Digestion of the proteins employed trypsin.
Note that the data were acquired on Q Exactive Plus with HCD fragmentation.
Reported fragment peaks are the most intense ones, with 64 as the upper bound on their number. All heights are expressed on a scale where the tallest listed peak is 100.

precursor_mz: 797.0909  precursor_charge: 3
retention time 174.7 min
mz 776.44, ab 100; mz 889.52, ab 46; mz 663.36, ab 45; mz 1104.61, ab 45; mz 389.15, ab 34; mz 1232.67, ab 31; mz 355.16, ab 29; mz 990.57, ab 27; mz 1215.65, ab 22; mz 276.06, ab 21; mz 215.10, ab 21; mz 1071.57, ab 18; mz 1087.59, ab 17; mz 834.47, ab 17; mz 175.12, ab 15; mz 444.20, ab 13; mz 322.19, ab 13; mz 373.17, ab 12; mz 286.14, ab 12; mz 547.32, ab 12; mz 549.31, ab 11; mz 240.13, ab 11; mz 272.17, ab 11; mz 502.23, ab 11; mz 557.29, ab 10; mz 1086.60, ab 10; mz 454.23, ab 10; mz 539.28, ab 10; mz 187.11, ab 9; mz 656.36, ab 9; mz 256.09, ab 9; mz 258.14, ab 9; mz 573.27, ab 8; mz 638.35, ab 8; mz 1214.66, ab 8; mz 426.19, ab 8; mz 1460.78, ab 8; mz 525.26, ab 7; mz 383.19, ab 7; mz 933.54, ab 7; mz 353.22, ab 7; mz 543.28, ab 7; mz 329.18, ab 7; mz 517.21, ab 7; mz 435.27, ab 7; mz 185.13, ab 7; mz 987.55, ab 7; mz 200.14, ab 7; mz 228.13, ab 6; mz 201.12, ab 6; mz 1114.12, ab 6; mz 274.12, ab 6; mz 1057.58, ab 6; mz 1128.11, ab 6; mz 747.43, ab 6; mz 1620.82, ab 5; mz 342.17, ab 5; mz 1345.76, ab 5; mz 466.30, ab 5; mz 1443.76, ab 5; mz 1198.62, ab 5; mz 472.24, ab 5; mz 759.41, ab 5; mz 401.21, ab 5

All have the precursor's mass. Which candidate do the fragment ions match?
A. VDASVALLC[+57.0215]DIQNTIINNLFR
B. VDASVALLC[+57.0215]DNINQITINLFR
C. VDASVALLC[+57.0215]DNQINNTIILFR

Candidate A. Tally of matched b and y ions: 19 for A, 13 for B and 13 for C.

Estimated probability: 0.99
Fragment assignments:
175.12	y1
185.13	int(AL)
187.11	a2
215.10	b2
258.14	a3
274.12	int(LC[+57.0215])
276.06	int(C[+57.0215]D)
286.14	b3
322.19	y2
329.18	int(NTI)
355.16	b4-H2O
373.17	b4
389.15	int(LC[+57.0215]D)
435.27	y3
454.23	b5-H2O
472.24	b5
502.23	int(LLC[+57.0215]D)
517.21	int(C[+57.0215]DIQ)
525.26	b6-H2O
543.28	b6
549.31	y4
638.35	b7-H2O
656.36	b7
663.36	y5
759.41	y6-NH3
776.44	y6
889.52	y7
990.57	y8
1086.60	y9-H2O
1087.59	y9-NH3
1104.61	y9
1214.66	y10-H2O
1215.65	y10-NH3
1232.67	y10
1345.76	y11
1443.76	y12-NH3
1460.78	y12
1620.82	y13
Likely interfering peptide: NLDIERPTYTNLNRLISQIVSSITASLR/4 at m/z 797.69, with b2 228.13, y5 547.32, y7 747.43, y8 834.47, y9 933.54